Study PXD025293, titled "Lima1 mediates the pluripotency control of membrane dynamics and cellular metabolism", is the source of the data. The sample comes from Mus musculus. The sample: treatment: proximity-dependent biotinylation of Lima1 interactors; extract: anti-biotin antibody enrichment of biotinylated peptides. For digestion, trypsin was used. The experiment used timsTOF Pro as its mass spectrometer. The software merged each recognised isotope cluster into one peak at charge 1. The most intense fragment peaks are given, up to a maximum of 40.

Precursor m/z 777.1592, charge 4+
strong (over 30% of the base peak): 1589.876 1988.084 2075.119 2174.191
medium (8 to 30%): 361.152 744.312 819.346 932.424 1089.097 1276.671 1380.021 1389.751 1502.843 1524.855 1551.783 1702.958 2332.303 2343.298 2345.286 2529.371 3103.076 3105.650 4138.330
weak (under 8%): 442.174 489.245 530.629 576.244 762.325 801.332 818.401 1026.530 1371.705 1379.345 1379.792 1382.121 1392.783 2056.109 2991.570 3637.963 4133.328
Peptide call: NVM(ox)QSWGLVSGDLLSLLHLSLTHVQEGR [high, 99%]
Mass error: -0.0 ppm
Share of listed intensity explained: 64%
Backbone bonds with an ion: 15 of 27
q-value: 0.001
Species: Mus musculus
Ion assignments:
m/z 2075.119: y19
m/z 1988.084: y18
m/z 2174.191: y20
m/z 1589.876: y14
m/z 1276.671: y11
m/z 1702.958: y15
m/z 1389.751: y12
m/z 932.424: b8
m/z 819.346: b7
m/z 361.152: b3
m/z 744.312: b6-H2O
m/z 1502.843: y13
m/z 489.245: y4
m/z 1026.530: y9
m/z 2991.570: y27
m/z 530.629: y14^3
m/z 801.332: b7-H2O
m/z 576.244: b5
m/z 762.325: b6